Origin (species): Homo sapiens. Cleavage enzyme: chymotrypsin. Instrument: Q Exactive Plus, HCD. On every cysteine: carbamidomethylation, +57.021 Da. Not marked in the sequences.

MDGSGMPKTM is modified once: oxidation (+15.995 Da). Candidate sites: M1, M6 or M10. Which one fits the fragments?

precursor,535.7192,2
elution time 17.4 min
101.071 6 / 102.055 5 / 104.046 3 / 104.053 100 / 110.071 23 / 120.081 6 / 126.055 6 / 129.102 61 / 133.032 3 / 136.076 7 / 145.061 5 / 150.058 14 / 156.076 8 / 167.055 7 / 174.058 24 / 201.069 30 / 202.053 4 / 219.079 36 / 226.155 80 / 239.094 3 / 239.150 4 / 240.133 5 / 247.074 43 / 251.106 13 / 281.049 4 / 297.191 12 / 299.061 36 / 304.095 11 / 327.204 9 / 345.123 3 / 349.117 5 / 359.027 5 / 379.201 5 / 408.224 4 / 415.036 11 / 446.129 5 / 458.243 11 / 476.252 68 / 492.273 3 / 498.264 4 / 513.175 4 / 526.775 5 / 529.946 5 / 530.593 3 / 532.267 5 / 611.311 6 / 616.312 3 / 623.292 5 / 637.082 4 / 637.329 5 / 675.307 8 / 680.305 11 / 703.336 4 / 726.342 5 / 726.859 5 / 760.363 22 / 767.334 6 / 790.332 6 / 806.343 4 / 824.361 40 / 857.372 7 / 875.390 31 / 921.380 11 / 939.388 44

The site is M6, that is, MDGSGM[Oxidation]PKTM. Evidence: y(1) at 150.058, y(2) at 251.106 and y(4) at 476.252. Fits M6. Does not fit M10. Agreement with b(2) at 247.074, y(8) at 824.361 and y(9) at 939.388 is found for M6 but not for M1.

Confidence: 0.99
Matched peaks:
- immonium M, 104.053
- PK internal, 226.155
- y(4), 476.252
- y(9), 939.388
- b(2), 247.074
- y(8), 824.361
- a(2), 219.079
- y(9)-CH4SO, 875.390
- y(8)-CH4SO, 760.363
- y(1), 150.058
- y(2), 251.106
- y(4)-H2O, 458.243
- y(6), 680.305
- b(3), 304.095
- b(9), 921.380
- PKT internal, 327.204
- y(7), 767.334
- GSGM[Oxidation] internal, 349.117
- GS internal, 145.061
- y(3), 379.201
- y(5), 623.292
- y(8)-H2O, 806.343
- y(6)-CH4SO, 616.312